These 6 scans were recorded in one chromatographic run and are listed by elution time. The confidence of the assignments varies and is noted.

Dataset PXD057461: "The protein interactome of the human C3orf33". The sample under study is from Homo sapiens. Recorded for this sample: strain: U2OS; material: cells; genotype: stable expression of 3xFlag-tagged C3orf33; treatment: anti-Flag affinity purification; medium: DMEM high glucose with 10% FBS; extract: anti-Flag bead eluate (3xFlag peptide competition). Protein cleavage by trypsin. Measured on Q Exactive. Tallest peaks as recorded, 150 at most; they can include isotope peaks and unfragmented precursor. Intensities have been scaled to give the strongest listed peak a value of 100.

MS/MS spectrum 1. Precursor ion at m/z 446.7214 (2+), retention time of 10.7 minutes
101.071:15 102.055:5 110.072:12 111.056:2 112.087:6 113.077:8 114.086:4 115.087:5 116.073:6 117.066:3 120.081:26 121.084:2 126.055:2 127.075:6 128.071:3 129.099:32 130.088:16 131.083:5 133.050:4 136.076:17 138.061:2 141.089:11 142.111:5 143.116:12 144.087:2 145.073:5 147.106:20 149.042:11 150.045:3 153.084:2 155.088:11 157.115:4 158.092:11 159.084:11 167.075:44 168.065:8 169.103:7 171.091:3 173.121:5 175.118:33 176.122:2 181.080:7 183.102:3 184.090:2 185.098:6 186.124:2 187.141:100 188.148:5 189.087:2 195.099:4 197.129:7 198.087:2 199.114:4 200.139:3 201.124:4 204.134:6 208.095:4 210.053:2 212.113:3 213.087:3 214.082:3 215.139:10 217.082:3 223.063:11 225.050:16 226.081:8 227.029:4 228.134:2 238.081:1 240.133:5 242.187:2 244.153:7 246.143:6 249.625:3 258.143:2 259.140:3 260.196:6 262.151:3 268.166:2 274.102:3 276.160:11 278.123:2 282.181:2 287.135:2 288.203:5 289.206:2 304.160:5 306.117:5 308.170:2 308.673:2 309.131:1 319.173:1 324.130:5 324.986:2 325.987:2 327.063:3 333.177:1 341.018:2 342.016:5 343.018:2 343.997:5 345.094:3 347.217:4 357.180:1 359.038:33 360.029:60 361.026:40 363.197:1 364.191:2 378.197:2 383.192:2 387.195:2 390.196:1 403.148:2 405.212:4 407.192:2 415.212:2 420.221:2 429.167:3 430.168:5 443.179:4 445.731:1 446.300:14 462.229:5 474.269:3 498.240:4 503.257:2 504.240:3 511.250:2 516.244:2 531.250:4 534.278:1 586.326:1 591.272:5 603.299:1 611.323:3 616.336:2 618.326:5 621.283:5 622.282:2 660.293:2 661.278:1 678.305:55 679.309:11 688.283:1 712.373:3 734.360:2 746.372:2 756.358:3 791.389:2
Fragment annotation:
y1 +R: 175.12
y3 +E[Carbamidomethyl]T: 462.23
y4 +E: 591.27
y5 +S: 678.31
y6 +L: 791.39
b2 +TL: 215.14
y1-NH3: 158.09
y2-NH3: 259.14
y4-H2O²⁺: 287.14
y5-H2O: 660.29
y5-NH3: 661.28
y6-H2O²⁺: 387.20
b2-H2O: 197.13
a2: 187.14
internal SEE[Carbamidomethyl]: 403.15
Imm-E: 102.06
Imm-R-NH3: 112.09
y1 isotope: 176.12
y5 isotope: 679.31
Leading candidate: TLSEE[Carbamidomethyl]TR
Est. probability: 50%
Other contenders: TLSE[Carbamidomethyl]ETR, probability 10%

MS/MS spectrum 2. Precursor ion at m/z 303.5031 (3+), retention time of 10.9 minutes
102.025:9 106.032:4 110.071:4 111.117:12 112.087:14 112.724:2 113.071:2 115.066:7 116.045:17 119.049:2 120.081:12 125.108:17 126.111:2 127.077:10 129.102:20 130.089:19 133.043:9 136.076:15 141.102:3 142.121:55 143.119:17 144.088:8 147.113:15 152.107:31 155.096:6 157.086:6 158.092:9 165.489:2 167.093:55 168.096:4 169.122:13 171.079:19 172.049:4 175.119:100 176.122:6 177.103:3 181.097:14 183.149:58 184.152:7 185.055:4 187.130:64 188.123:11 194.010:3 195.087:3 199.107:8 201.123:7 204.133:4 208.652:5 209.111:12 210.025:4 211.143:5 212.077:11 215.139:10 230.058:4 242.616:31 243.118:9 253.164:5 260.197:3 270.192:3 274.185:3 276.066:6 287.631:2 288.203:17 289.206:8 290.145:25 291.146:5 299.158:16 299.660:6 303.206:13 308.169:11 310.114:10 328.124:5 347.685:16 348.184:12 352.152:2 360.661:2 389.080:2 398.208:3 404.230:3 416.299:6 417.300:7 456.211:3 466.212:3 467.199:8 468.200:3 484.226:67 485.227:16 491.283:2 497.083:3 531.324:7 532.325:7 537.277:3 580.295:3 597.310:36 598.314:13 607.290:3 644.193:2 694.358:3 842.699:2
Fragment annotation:
y1 +R: 175.12
y2 +D: 290.15
y3 +H[Carbamidomethyl]: 484.23
y3²⁺: 242.62
y4 +I: 597.31
y4²⁺: 299.16
y5 +P: 694.36
y5²⁺: 347.69
y6²⁺ +T: 398.21
b2 +LT: 215.14
y1-NH3: 158.09
y3-H2O: 466.21
y3-NH3: 467.20
Imm-H: 110.07
Imm-R-NH3: 112.09
y1 isotope: 176.12
y3²⁺ isotope: 243.12
y2 isotope: 291.15
y4²⁺ isotope: 299.66
y5²⁺ isotope: 348.18
y3-NH3 isotope: 468.20
y3 isotope: 485.23
y4 isotope: 598.31
Leading candidate: LTPIH[Carbamidomethyl]DR
Est. probability: 75%

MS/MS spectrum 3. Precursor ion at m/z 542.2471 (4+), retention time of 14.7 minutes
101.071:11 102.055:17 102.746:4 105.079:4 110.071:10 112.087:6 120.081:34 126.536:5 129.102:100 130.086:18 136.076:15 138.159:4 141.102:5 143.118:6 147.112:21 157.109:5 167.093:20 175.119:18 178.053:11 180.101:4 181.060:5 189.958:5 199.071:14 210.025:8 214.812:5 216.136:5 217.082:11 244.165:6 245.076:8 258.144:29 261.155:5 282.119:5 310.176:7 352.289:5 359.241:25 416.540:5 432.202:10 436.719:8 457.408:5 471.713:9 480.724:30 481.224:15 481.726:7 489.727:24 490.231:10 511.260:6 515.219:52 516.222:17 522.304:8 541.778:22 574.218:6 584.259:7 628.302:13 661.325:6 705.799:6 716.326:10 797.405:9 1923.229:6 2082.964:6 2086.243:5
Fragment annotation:
y1 +K: 147.11
y2 +N: 261.16
y6: 716.33
y7²⁺ +F: 432.20
b4: 515.22
b5 +I: 628.30
y1-H2O: 129.10
y1-NH3: 130.09
internal FSSH[Carbamidomethyl]: 516.22
Imm-Q: 101.07
Imm-E: 102.06
Imm-H: 110.07
Imm-R-NH3: 112.09
Imm-F: 120.08
Leading candidate: RQDDIKDESSEFSSH[Carbamidomethyl]SNK
Est. probability: 35%

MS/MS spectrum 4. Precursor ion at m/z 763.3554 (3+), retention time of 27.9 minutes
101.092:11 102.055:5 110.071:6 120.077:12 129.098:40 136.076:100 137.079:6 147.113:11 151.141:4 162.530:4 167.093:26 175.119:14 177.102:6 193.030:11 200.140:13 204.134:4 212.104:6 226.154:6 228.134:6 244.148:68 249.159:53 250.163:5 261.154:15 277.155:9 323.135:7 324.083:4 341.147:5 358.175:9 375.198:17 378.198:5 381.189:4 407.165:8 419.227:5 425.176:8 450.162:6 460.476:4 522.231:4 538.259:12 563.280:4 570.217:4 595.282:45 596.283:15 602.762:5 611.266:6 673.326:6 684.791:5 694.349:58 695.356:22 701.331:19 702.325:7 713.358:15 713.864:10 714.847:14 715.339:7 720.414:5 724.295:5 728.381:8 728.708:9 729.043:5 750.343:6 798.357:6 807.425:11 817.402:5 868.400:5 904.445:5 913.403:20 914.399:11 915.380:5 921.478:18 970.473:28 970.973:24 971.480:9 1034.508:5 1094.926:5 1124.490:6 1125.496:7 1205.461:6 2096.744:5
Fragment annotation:
y1 +K: 147.11
y2 +N: 261.15
y3 +N: 375.20
y4 +Y: 538.26
y5 +G: 595.28
y6 +V: 694.35
y7 +I: 807.43
y8 +N: 921.48
b2 +YL: 277.16
b3 +T: 378.20
b5 +EH[Carbamidomethyl]: 701.33
b7 +PD: 913.40
b9 +PN: 1124.49
y3-NH3: 358.18
y8-NH3: 904.45
b10-NH3²⁺: 611.27
a2: 249.16
a5: 673.33
internal NI-CO: 200.14
internal PN: 212.10
internal NI: 228.13
internal H[Carbamidomethyl]PD: 407.17
internal TEH[Carbamidomethyl]: 425.18
internal TEH[Carbamidomethyl]P: 522.23
Imm-E: 102.06
Imm-H: 110.07
Imm-Y: 136.08
Imm-Y isotope: 137.08
a2 isotope: 250.16
y5 isotope: 596.28
y6 isotope: 695.36
b7 isotope: 914.40
b9 isotope: 1125.50
Leading candidate: YLTEH[Carbamidomethyl]PDPNNENIVGYNNK
Est. probability: 55%
Other contenders: YLTE[Carbamidomethyl]HPDPNNENIVGYNNK, probability 10%; [Carbamidomethyl]-YLTEHPDPNNENIVGYNNK, probability 5%

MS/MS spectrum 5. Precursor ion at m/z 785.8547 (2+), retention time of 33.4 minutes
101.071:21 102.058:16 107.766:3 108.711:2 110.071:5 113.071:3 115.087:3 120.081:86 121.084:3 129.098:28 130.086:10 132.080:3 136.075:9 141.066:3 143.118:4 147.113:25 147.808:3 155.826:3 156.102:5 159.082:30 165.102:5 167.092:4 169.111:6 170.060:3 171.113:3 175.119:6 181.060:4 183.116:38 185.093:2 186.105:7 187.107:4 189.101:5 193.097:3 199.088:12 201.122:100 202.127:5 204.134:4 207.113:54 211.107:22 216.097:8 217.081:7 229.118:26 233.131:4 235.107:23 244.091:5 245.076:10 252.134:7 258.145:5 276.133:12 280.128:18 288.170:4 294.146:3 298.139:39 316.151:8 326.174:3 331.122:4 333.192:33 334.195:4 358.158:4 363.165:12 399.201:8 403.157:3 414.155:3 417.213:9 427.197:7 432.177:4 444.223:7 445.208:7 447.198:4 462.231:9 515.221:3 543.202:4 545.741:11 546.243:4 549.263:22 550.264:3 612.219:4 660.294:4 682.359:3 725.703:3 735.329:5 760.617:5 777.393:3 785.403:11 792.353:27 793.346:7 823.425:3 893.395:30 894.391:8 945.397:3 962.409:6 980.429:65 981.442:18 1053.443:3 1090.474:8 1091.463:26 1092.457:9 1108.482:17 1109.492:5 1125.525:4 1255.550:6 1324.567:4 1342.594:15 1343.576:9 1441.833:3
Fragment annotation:
y1 +K: 147.11
y2 +W: 333.19
y3 +E: 462.23
y4 +S: 549.26
y5 +E[Carbamidomethyl]: 735.33
y6 +G: 792.35
y7 +T: 893.40
y7²⁺: 447.20
y8 +S: 980.43
y9 +Q: 1108.48
y10 +F: 1255.55
y11 +S: 1342.59
b2 +EV: 229.12
b3 +S: 316.15
y1-NH3: 130.09
y3-H2O: 444.22
y8-H2O: 962.41
y9-H2O: 1090.47
y9-H2O²⁺: 545.74
y11-H2O: 1324.57
b2-H2O: 211.11
b3-H2O: 298.14
b4-H2O: 445.21
b6-H2O: 660.29
b10-H2O: 1091.46
a2: 201.12
internal VS: 187.11
internal SF-CO: 207.11
internal QS: 216.10
internal SE: 217.08
internal SF: 235.11
internal GE[Carbamidomethyl]: 244.09
internal FQ: 276.13
internal GE[Carbamidomethyl]S: 331.12
internal SFQ: 363.17
internal SEW: 403.16
Imm-Q: 101.07
Imm-F: 120.08
Imm-F isotope: 121.08
a2 isotope: 202.13
y2 isotope: 334.20
y9-H2O²⁺ isotope: 546.24
y4 isotope: 550.26
y7 isotope: 894.39
b10-H2O isotope: 1092.46
y9 isotope: 1109.49
Leading candidate: EVSFQSTGE[Carbamidomethyl]SEWK
Est. probability: 90%
Order not shown by the fragments: E1-V2

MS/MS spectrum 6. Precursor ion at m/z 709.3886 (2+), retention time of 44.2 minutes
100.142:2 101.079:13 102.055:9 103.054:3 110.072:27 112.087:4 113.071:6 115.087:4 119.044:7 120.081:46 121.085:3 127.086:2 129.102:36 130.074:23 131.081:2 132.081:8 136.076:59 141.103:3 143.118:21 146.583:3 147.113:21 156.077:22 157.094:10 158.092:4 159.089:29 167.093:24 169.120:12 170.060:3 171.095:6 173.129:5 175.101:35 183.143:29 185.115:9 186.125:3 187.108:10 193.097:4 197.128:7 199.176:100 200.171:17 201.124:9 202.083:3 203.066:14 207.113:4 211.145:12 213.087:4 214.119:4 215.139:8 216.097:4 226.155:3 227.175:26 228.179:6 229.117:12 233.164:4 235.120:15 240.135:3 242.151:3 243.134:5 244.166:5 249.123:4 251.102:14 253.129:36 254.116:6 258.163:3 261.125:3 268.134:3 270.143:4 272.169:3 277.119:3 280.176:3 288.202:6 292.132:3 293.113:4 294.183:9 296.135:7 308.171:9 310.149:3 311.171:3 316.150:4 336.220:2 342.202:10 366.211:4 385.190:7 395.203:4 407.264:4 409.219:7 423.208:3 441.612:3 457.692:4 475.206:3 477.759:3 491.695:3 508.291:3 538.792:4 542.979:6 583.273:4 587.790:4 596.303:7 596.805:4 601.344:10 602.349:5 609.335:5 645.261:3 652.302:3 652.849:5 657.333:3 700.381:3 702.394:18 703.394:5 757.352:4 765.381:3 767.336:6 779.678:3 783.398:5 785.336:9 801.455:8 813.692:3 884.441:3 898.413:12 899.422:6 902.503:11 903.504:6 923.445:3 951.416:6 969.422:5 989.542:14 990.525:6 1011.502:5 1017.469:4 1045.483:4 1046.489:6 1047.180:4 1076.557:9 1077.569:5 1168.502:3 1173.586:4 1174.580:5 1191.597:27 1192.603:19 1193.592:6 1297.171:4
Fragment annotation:
y1 +K: 147.11
y2 +F: 294.18
y3 +L: 407.26
y4 +H[Carbamidomethyl]: 601.34
y5 +T: 702.39
y6 +V: 801.46
y7 +T: 902.50
y8 +S: 989.54
y9²⁺ +S: 538.79
y10 +D: 1191.60
y10²⁺: 596.30
y11²⁺ +L: 652.85
b2 +LL: 227.18
b3 +D: 342.20
b9: 1011.50
y1-H2O: 129.10
y10-H2O: 1173.59
y10-NH3: 1174.58
y10-NH3²⁺: 587.79
prec-H2O²⁺: 700.38
internal LDS: 316.15
internal VTH[Carbamidomethyl]: 395.20
internal TH[Carbamidomethyl]L: 409.22
internal VTH[Carbamidomethyl]L: 508.29
Imm-H: 110.07
Imm-F: 120.08
Imm-F isotope: 121.09
b2 isotope: 228.18
y10²⁺ isotope: 596.81
y4 isotope: 602.35
y5 isotope: 703.39
y7 isotope: 903.50
y10 isotope: 1192.60
Leading candidate: LLDSSTVTH[Carbamidomethyl]LFK
Est. probability: 90%
Order not shown by the fragments: none